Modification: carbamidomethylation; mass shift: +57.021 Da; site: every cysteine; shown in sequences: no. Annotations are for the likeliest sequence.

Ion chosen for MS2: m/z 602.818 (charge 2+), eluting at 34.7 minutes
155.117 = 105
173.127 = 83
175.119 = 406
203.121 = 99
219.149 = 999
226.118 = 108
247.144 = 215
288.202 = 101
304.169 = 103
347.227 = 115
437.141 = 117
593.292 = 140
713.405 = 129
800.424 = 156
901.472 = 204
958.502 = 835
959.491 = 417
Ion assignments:
347.227 → y3 +TVK
800.424 → y8
901.472 → y9 +T
958.502 → y10 +G
247.144 → b2 +VF
304.169 → b3 +G
219.149 → a2
Best candidate: VFGTSGTAHTVK
Estimated confidence: high, 90%
Alternative assignments: none close
Elemental formula: C53H85N15O17
Monoisotopic mass: 1203.6248 Da
Share of listed intensity explained: 61%
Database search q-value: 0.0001
Organism: Pseudomonas aeruginosa
Observed mass: 1203.621 Da

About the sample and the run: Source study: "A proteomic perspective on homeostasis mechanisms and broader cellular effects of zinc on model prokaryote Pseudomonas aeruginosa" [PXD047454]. Sample: Pseudomonas aeruginosa PAO1. Cleavage enzyme: trypsin. Source instrument: Q Exactive.